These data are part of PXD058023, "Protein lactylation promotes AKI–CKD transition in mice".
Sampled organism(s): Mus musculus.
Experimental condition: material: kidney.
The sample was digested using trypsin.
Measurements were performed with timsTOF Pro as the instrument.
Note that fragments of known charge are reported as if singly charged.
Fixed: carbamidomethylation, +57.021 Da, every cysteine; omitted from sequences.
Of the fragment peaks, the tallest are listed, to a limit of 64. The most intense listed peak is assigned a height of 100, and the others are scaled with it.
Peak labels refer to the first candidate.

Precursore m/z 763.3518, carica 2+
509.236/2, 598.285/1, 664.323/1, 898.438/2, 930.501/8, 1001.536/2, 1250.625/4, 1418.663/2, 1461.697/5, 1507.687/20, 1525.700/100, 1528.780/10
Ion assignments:
898.438: y8
1525.700: parent
ID: EM[Oxidation]HK[hydroxyisobutyryl]SGYLSSER - doubtful, 35%
Precursor neutral mass: 1524.689 Da